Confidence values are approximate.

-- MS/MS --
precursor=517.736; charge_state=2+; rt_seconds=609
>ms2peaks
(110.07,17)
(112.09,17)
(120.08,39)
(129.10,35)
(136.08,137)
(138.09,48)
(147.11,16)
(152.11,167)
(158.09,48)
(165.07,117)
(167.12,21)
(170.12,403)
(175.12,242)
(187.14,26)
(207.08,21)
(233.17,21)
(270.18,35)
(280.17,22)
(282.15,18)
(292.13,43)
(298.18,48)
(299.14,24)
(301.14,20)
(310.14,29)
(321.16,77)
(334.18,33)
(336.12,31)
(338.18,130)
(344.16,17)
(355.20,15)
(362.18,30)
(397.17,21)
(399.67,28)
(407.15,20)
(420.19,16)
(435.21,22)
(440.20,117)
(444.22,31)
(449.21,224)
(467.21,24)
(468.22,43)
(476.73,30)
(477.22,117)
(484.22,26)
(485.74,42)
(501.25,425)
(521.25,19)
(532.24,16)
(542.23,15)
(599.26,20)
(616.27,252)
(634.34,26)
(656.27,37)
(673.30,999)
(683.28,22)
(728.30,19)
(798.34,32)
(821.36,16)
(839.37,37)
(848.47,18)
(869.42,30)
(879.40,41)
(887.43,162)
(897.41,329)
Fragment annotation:
673.30: y5
501.25: y3
616.27: y4
175.12: y1
887.43: y6
136.08: imm Y
338.18: y2
321.16: y2-NH3
298.18: b2-CH4SO
158.09: y1-NH3
485.74: prec-CH4SO 2+
656.27: y5-NH3
334.18: a2
336.12: int(GDY)
444.22: y6 2+
869.42: y6-H2O
362.18: b2
484.22: y3-NH3
435.21: y6-H2O 2+
344.16: b2-H2O
112.09: imm R-NH3
355.20: b3-CH4SO
Leading candidate: M(ox)K(hib)GDYYR
Confidence: probable
Theoretical neutral mass: 1033.4539 Da | Bonds covered: 6 of 6 | Measured neutral mass: 1033.457 Da | Stretches of unproven order: none

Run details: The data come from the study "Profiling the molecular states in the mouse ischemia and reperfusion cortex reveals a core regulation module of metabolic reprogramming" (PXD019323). Organism: Mus musculus. The digesting enzyme was trypsin. Note that the data were acquired on Q Exactive Plus with HCD fragmentation.